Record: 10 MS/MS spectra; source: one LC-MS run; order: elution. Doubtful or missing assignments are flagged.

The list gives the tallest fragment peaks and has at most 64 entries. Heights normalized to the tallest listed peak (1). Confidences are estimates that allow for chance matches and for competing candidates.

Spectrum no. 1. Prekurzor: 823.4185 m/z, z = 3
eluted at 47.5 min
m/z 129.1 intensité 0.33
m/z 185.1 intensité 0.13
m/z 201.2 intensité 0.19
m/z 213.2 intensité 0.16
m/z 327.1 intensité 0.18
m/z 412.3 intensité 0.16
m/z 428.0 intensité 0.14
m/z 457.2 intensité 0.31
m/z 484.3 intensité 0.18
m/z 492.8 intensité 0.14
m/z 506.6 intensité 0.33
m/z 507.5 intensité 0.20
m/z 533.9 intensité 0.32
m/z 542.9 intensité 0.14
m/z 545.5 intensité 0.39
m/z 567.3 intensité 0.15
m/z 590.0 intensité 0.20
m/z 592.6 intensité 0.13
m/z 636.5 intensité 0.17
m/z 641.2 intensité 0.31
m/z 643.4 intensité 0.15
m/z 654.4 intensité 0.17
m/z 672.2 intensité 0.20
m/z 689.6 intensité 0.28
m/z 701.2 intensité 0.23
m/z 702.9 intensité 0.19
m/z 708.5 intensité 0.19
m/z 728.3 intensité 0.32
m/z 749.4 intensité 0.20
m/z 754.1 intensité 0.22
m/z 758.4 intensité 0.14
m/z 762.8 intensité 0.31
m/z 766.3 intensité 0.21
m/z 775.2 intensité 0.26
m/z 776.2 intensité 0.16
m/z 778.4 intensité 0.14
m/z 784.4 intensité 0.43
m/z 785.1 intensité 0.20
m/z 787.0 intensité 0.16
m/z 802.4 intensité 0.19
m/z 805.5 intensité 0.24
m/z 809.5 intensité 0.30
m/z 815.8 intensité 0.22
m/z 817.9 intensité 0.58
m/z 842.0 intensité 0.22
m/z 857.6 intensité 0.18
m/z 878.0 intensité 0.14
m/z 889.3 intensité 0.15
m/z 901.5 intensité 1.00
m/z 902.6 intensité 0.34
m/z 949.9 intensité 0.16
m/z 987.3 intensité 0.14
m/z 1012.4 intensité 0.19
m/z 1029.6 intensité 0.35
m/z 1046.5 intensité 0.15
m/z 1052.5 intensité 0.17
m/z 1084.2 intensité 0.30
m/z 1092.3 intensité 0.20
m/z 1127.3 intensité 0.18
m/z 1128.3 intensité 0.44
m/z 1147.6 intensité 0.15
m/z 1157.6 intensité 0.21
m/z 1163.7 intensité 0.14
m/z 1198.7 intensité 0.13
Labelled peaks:
ion	m/z
y8	901.5
y9 +Q	1029.6
y10 +K	1157.6
y13++ +ANL	728.3
y14++ +V	778.4
y15++ +Q	842.0
y20++	1092.3
b10++	542.9
b11 +N	1198.7
b14++ +LKQ	784.4
a1	129.1
a7	758.4
b21++ or y21-H2O++	1147.6
precursor-H2O+++	817.9
y8 M+1	902.6
Putative IDs:
#1 [+43.0058]-LEDGEKAQVANLKQPEAESVNR, doubtful

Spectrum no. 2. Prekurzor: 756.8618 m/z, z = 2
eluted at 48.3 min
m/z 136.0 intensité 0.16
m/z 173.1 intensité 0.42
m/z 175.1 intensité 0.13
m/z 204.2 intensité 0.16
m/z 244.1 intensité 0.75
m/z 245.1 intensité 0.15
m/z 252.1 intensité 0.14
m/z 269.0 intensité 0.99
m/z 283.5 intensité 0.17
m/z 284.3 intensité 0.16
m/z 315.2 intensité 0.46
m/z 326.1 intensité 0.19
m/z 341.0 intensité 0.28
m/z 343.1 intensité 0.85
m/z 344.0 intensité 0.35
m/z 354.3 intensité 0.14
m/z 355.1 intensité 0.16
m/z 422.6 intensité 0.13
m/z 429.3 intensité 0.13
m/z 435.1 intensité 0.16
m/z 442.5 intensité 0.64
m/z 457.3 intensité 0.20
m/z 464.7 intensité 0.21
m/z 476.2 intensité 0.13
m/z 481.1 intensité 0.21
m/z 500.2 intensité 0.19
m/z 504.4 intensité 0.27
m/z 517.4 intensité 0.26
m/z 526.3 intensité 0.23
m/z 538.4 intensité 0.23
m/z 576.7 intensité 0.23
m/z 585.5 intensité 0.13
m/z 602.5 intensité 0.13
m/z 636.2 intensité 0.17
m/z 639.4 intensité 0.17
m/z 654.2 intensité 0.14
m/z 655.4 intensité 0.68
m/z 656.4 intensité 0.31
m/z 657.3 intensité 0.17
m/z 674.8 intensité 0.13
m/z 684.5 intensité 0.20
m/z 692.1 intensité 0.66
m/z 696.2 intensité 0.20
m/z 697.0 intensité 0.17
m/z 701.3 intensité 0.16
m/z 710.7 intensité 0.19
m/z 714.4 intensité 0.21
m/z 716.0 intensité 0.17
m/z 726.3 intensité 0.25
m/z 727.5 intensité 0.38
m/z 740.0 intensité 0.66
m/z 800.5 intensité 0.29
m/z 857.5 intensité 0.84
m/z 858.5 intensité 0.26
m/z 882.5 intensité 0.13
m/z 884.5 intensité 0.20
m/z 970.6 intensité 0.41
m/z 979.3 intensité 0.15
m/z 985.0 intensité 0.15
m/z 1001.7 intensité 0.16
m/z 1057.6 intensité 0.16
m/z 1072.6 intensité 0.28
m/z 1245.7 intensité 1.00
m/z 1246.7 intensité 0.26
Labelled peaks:
ion	m/z
y2 +GK	204.2
y5 +GPA	429.3
y7 +PE	655.4
y8 +A	726.3
b1 +[+43.0058]-E	173.1
b2 +A	244.1
b3 +V	343.1
b4 +V	442.5
a3	315.2
y7 M+1	656.4
Putative IDs:
#1 [+43.0058]-EAVVANC[+57.0215]APEGPAGK, fairly confident
Calculated monoisotopic mass: 1511.7038 Da

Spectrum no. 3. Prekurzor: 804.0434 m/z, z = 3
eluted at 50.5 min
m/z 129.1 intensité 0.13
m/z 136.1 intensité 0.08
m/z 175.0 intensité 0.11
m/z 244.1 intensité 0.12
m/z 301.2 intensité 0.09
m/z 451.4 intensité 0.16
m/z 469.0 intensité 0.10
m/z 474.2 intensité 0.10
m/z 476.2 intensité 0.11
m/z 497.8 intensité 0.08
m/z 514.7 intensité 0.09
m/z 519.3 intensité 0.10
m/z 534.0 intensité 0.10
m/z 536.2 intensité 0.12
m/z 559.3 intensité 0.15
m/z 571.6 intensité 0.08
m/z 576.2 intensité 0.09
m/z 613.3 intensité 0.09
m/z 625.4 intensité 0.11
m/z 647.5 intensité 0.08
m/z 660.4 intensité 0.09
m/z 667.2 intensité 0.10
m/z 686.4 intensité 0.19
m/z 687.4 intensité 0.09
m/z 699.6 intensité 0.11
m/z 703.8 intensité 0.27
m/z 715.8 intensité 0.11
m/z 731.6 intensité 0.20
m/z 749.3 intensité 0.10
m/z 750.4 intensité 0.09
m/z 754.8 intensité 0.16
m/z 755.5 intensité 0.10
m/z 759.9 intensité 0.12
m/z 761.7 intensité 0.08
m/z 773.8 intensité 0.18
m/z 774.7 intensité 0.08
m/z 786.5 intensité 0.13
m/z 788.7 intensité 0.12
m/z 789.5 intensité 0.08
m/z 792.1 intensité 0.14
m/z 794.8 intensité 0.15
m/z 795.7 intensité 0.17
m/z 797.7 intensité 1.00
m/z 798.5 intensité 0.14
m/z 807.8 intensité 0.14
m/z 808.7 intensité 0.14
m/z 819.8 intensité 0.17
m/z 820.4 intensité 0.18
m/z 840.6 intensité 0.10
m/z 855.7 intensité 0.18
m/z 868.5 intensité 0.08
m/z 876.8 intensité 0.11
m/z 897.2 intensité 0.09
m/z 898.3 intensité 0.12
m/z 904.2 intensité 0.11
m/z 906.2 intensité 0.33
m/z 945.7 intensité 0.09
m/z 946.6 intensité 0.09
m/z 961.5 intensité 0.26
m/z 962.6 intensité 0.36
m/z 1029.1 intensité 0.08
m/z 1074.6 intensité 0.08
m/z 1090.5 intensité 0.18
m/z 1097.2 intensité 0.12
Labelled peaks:
ion	m/z
y1 +R	175.0
y4 +IAD	474.2
y6 +PD	686.4
y12++	699.6
y14++ +LQ	819.8
y15++ +A	855.7
y16++ +T	906.2
y17++ +L	962.6
b9-NH3	868.5
a3	301.2
precursor-H2O+++	797.7
y6 M+1	687.4
Putative IDs:
#1 EAQGTLTALQSEN[+0.9840]ENHPDIADR, tentative
#2 EAQGTLTALQSENEN[+0.9840]HPDIADR, doubtful

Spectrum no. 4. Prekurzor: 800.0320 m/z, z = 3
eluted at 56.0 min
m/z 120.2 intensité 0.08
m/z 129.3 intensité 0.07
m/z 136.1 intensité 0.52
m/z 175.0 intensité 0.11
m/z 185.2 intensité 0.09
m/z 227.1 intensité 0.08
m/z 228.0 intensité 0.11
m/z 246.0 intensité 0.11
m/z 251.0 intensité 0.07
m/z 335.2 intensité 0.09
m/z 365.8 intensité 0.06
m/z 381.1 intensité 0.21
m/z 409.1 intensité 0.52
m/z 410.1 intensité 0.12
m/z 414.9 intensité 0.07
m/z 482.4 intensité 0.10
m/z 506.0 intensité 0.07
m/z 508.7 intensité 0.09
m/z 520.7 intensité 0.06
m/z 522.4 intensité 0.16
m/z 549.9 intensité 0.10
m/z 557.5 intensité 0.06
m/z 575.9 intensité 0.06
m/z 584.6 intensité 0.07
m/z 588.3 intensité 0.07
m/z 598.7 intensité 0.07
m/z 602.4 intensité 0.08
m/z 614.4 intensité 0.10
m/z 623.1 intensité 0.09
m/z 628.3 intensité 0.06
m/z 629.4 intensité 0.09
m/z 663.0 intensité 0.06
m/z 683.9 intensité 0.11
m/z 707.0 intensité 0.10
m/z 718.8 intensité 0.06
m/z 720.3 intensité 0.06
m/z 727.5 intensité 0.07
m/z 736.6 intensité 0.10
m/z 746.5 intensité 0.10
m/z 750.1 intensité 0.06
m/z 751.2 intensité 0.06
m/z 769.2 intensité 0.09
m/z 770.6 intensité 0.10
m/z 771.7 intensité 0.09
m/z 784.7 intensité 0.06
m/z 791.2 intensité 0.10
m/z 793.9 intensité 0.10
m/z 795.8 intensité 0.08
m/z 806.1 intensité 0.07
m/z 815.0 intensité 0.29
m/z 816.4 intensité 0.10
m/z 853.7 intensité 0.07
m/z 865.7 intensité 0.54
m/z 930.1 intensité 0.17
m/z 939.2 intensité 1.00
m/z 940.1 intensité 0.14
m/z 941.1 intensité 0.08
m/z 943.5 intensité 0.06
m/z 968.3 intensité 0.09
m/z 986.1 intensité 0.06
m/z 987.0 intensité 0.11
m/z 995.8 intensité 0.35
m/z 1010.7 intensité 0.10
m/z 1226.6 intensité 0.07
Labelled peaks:
ion	m/z
y1 +R	175.0
y7	816.4
y9 +GH	1010.7
y9++	506.0
y11 +SE	1226.6
y13++ +SV	707.0
y15++ +SE	815.0
y16++ +T	865.7
y17++ +F	939.2
y18++ +L	995.8
b2 +[+43.0058]-SD	246.0
b3 +Y	409.1
b4 +L	522.4
b5++ +F	335.2
y17-H2O++	930.1
b2-H2O	228.0
b8-H2O	968.3
a3	381.1
immonium F	120.2
immonium Y	136.1
b3 M+1	410.1
Putative IDs:
#1 [+43.0058]-SDYLFTSESVSEGHPDKVSDR, fairly confident
Calculated monoisotopic mass: 2397.0721 Da

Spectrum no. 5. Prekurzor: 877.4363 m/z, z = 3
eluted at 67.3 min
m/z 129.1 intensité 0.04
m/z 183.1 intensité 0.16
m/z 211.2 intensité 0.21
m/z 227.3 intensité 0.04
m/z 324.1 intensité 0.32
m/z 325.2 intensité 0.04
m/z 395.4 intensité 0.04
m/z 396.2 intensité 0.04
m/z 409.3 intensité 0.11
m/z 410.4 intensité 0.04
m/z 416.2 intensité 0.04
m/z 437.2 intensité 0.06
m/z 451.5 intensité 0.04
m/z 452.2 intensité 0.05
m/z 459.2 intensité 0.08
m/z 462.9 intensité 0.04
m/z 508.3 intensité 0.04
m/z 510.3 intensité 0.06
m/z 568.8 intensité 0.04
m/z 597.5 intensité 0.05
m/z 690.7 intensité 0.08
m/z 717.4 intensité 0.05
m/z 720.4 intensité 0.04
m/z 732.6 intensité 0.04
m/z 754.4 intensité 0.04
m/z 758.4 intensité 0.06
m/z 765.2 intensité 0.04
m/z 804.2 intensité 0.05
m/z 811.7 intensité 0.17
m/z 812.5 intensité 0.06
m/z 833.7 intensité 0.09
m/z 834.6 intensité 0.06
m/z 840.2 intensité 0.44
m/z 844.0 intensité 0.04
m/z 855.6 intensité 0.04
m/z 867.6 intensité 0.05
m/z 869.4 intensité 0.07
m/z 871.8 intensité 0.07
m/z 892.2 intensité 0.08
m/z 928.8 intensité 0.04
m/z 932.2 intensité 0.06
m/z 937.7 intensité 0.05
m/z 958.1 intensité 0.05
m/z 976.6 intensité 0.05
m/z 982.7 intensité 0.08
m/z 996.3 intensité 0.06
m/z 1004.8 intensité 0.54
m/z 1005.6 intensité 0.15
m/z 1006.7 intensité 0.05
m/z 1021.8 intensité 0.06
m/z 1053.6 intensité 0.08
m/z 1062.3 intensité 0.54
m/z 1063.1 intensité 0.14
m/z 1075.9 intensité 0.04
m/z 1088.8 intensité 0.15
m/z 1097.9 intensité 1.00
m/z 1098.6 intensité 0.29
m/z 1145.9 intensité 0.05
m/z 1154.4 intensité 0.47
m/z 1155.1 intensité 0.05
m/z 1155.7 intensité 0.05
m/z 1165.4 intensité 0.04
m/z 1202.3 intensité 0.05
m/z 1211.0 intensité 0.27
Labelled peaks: none made
Putative IDs: not identified

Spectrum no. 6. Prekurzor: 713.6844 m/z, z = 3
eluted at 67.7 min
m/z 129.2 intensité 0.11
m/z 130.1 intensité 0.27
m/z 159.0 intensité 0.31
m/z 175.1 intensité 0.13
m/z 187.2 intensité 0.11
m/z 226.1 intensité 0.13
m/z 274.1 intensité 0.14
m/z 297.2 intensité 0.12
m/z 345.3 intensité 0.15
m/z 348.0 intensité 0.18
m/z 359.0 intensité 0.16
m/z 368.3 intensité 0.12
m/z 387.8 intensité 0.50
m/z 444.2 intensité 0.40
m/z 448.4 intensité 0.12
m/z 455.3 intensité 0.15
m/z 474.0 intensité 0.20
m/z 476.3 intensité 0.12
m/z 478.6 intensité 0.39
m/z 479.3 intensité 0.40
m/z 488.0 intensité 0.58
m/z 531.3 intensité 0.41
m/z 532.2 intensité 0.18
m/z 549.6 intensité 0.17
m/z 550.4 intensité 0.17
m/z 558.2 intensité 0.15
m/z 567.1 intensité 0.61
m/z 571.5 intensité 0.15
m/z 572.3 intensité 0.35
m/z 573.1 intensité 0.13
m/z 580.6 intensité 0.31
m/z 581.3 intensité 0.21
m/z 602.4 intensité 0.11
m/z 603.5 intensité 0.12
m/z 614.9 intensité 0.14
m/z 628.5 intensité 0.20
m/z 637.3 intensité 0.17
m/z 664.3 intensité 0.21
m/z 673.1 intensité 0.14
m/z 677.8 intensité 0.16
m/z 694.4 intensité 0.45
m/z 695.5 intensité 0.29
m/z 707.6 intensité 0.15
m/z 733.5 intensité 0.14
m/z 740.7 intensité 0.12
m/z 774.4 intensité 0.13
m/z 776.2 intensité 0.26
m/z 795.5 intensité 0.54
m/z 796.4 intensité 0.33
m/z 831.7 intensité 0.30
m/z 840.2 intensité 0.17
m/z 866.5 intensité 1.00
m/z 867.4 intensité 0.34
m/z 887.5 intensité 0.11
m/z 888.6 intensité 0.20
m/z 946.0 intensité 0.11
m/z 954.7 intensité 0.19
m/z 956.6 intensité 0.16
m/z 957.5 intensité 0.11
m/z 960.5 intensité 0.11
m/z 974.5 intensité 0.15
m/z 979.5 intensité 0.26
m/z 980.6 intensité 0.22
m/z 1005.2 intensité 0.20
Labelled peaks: none made
Putative IDs: not identified

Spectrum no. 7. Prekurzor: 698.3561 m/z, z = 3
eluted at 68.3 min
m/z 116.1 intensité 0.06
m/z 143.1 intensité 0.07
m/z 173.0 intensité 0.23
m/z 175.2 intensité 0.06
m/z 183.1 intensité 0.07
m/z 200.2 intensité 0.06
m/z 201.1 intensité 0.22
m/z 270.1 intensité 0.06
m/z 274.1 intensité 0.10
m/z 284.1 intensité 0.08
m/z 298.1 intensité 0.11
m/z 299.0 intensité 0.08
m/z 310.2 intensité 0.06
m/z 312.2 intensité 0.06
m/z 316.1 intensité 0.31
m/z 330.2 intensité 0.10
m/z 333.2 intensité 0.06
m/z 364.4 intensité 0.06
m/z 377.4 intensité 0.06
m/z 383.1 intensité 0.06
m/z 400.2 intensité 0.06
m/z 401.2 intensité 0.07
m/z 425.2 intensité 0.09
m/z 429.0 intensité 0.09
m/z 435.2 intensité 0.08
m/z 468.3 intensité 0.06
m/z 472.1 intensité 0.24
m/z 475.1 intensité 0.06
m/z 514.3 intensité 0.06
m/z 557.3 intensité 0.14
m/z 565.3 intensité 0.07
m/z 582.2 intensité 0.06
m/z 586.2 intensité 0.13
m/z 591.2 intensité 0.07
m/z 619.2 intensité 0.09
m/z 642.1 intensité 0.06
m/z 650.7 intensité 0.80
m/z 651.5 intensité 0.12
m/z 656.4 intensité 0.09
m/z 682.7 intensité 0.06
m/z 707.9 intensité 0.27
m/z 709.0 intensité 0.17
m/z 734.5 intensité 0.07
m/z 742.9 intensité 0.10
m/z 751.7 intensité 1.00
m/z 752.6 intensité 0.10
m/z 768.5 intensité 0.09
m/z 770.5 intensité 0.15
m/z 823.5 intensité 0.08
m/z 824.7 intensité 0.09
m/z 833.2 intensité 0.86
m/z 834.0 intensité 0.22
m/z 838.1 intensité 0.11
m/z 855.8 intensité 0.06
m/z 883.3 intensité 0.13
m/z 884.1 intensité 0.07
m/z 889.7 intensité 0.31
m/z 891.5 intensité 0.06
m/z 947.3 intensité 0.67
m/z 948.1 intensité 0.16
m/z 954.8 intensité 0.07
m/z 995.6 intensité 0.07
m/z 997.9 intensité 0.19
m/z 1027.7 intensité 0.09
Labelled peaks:
ion	m/z
y1 +R	175.2
y7++	472.1
y9++ +ID	586.2
y10++ +E	650.7
y11++ +N[+0.9840]	707.9
y12++ +S	751.7
y13++ +Y	833.2
y14++ +L	889.7
y15++ +D	947.3
y16++ +T	997.9
b2 +VT	201.1
b3 +D	316.1
y2-H2O	270.1
b2-H2O	183.1
b3-H2O	298.1
a2	173.0
Putative IDs:
#1 VTDLYSN[+0.9840]EIDQLREQIR, tentative
#2 VTDLYSNEIDQLREQ[+0.9840]IR, doubtful
#3 VTDLYSNEIDQ[+0.9840]LREQIR, doubtful

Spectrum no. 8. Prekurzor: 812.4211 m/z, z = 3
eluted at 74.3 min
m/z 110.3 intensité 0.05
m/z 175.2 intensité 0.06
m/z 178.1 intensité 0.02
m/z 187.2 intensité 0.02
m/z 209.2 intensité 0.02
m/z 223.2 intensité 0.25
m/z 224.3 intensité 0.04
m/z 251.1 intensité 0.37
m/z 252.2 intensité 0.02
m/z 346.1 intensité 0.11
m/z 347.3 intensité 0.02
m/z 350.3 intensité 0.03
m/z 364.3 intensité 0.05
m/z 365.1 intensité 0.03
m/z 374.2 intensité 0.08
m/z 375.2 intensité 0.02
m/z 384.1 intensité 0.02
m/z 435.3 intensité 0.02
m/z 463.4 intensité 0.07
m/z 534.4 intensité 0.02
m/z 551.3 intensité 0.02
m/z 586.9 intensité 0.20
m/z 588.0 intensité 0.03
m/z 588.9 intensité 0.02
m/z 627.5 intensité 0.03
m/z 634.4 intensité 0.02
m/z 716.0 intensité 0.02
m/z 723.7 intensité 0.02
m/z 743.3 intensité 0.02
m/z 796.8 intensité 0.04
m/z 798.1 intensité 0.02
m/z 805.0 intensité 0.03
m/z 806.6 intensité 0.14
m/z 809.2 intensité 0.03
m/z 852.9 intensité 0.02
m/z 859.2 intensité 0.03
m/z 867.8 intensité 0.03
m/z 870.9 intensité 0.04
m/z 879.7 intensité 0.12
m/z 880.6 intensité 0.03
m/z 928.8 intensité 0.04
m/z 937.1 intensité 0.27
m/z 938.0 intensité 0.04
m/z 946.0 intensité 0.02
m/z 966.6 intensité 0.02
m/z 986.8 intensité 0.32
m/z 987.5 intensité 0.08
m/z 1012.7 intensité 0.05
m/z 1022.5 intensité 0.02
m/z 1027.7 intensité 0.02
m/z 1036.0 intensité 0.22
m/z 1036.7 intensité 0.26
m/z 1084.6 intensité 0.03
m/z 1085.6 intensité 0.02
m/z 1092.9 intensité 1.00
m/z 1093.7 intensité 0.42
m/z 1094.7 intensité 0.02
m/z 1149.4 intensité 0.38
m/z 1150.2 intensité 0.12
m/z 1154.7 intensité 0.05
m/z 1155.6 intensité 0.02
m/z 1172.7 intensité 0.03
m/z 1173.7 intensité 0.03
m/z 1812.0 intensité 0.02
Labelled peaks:
ion	m/z
y1 +R	175.2
y3 +QA	374.2
y9++	551.3
y10 +A	1172.7
y10++	586.9
y15++	879.7
y16++ +D	937.1
y17++ +V	986.8
y18++ +V	1036.7
y19++ +L	1092.9
y20++ +L	1149.4
b2 +HL	251.1
b3 +L	364.3
b4 +V	463.4
y10-H2O	1154.7
y15-H2O++	870.9
y18-H2O++	1027.7
b3-H2O	346.1
b18-H2O++	1022.5
a2	223.2
y3 M+1	375.2
y10-H2O M+1	1155.6
Putative IDs:
#1 HLLVVDQ[+0.9840]VENDAREITLDQAR, leaning
#2 HLLVVDQVEN[+0.9840]DAREITLDQAR, doubtful

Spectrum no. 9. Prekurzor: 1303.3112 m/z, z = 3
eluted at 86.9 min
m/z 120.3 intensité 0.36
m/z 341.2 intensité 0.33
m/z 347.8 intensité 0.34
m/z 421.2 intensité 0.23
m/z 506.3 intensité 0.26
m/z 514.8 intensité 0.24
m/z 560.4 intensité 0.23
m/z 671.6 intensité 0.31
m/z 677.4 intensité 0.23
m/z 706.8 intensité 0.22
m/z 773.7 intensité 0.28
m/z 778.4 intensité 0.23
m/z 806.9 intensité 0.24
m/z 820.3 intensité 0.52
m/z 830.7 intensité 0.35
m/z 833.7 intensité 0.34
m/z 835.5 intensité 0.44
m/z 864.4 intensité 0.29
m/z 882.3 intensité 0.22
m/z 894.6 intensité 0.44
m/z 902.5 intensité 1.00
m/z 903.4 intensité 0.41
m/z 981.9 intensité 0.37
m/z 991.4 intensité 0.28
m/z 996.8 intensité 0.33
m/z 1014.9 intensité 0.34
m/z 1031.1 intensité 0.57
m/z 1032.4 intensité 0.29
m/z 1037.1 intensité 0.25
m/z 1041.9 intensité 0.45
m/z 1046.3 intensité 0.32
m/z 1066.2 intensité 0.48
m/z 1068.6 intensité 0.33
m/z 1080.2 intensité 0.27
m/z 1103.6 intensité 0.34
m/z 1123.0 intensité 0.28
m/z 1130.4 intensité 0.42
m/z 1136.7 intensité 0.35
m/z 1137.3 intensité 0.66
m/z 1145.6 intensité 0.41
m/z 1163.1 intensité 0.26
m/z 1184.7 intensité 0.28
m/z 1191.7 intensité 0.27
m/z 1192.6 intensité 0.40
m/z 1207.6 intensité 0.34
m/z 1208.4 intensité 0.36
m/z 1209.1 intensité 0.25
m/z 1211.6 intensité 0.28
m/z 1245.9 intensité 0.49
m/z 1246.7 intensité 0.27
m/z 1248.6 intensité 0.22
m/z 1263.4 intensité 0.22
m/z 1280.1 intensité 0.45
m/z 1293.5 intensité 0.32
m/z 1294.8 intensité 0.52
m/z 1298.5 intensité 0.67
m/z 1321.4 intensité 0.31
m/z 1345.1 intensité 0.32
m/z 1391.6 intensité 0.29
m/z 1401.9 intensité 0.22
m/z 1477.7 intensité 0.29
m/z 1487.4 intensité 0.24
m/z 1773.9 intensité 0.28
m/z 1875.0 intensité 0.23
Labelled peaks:
ion	m/z
y8	902.5
y9 +E	1031.1
y13	1401.9
y20++	1037.1
y25++	1294.8
b3 +FEA	347.8
b5 +AS	506.3
b15	1487.4
b21++	1068.6
y8 M+1	903.4
Putative IDs:
#1 FEAASPLGNGQC[+57.0215]SAPHPLTVTALADGVTLEPAATLNC[+57.0215]R picked at isotope +1, fairly confident
Calculated monoisotopic mass: 3905.9040 Da

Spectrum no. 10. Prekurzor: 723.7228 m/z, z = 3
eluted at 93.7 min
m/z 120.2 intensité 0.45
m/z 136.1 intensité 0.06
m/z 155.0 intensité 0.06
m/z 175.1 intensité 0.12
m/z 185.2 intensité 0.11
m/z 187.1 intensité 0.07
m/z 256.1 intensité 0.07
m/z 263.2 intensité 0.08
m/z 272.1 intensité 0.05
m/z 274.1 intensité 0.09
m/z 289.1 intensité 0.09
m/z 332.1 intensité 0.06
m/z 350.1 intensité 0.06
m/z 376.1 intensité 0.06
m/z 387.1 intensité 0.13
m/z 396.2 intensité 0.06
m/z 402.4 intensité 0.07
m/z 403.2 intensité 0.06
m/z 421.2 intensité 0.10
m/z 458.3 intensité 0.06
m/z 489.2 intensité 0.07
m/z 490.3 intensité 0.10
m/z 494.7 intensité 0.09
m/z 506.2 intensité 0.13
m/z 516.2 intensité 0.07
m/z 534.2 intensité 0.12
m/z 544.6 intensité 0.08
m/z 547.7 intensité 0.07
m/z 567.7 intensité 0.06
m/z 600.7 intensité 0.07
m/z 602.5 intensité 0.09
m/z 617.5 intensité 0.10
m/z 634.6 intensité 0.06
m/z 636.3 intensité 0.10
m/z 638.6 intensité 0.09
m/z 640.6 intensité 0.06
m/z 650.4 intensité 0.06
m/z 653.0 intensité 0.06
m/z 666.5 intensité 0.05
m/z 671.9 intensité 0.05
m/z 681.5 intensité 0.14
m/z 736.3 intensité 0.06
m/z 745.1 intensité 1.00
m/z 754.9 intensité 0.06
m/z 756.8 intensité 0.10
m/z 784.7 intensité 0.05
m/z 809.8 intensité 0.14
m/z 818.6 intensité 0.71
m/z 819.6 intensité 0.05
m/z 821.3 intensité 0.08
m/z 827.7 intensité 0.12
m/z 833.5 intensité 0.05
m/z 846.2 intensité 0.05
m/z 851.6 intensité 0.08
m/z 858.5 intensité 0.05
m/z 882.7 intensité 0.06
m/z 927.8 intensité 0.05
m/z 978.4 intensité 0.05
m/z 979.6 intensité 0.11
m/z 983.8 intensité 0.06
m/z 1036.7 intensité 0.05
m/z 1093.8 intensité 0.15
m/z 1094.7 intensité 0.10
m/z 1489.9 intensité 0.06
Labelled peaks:
ion	m/z
y3 +AAK	289.1
y4 +I	402.4
y6 +HV	638.6
y8 +LM	882.7
y9 +P	979.6
y9++	490.3
y10 +G	1036.7
y11 +G	1093.8
y15++	745.1
y16++ +F	818.6
b2 +FN[+0.9840]	263.2
b3 +S	350.1
b4 +A	421.2
b5 +I	534.2
b6 +F	681.5
y3-NH3	272.1
b3-H2O	332.1
b5-H2O	516.2
a5	506.2
immonium F	120.2
y11 M+1	1094.7
Putative IDs:
#1 FN[+0.9840]SAIFPGLQGGPLMHVIAAK, confident
Calculated monoisotopic mass: 2168.1452 Da

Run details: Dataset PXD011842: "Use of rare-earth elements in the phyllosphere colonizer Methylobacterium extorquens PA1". This one is from Methylorubrum extorquens PA1. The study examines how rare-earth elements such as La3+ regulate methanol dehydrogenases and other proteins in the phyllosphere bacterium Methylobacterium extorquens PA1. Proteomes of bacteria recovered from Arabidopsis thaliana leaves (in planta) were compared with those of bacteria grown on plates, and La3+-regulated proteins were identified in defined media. Conditions of this sample: strain: PA1; material: bacterial cells. Peptides were produced with trypsin as the protease. Peptides were fragmented with HCD and the spectra were recorded on Orbitrap Fusion. MS2 resolution: low (0.5 m/z tolerance).